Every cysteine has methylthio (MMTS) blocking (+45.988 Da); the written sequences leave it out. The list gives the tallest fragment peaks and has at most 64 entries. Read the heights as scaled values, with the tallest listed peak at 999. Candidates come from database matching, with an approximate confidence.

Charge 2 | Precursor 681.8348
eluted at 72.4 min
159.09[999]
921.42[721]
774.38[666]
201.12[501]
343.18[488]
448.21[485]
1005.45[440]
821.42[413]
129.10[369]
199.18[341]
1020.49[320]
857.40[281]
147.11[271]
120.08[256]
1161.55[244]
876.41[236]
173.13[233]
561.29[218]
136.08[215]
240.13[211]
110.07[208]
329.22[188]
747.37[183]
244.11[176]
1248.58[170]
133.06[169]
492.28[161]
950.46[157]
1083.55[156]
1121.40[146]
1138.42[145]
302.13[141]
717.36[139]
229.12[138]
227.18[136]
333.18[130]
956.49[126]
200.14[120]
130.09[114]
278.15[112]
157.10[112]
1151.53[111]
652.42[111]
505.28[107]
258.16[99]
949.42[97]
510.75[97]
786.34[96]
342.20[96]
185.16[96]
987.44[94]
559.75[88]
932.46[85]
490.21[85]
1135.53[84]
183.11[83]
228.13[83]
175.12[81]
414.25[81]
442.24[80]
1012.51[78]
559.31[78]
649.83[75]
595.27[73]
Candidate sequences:
1) VGWVM(+15.99)GPDNIMK - 99%
PTMs: oxidation on M5; Molecular formula: C60H95N15O17S2; Monoisotopic mass: 1361.6472 Da; Explained intensity: 38%; Bonds covered: 8 of 11; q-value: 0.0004; Protein match: Kynurenine--oxoglutarate transaminase 1 (Kyat1, Q08415); Position in protein: 256-267
Explained peaks:
159.09[999] (W immonium)
921.42[721] (y8)
774.38[666] (y7)
201.12[501] (unassigned)
343.18[488] (b3)
448.21[485] (unassigned)
1005.45[440] (unassigned)
821.42[413] (unassigned)
129.10[369] (a2)
199.18[341] (unassigned)
1020.49[320] (y9)
857.40[281] (unassigned)
147.11[271] (y1)
120.08[256] (unassigned)
1161.55[244] (unassigned)
876.41[236] (unassigned)
173.13[233] (unassigned)
561.29[218] (unassigned)
136.08[215] (unassigned)
240.13[211] (unassigned)
110.07[208] (unassigned)
329.22[188] (unassigned)
747.37[183] (unassigned)
244.11[176] (unassigned)
1248.58[170] (unassigned)
133.06[169] (unassigned)
492.28[161] (unassigned)
950.46[157] (unassigned)
1083.55[156] (unassigned)
1121.40[146] (unassigned)
1138.42[145] (unassigned)
302.13[141] (unassigned)
717.36[139] (y6)
229.12[138] (unassigned)
227.18[136] (unassigned)
333.18[130] (unassigned)
956.49[126] (y9-CH4SO)
200.14[120] (unassigned)
130.09[114] (y1-NH3)
278.15[112] (y2)
157.10[112] (b2)
1151.53[111] (unassigned)
652.42[111] (unassigned)
505.28[107] (y4)
258.16[99] (unassigned)
949.42[97] (unassigned)
510.75[97] (y9²⁺)
786.34[96] (unassigned)
342.20[96] (unassigned)
185.16[96] (unassigned)
987.44[94] (unassigned)
559.75[88] (unassigned)
932.46[85] (unassigned)
490.21[85] (internal-GWVM(+15.99))
1135.53[84] (unassigned)
183.11[83] (unassigned)
228.13[83] (unassigned)
175.12[81] (unassigned)
414.25[81] (a4)
442.24[80] (b4)
1012.51[78] (unassigned)
559.31[78] (unassigned)
649.83[75] (prec-CH4SO²⁺)
595.27[73] (y10-NH3²⁺)

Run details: Sample organism: Rattus norvegicus. Recorded for this sample: strain: BXH6 recombinant inbred; material: liver; genotype: Tuft1 nonsense mutant. Peptides were generated by digestion with trypsin. Measured on Orbitrap Exploris 480 (HCD).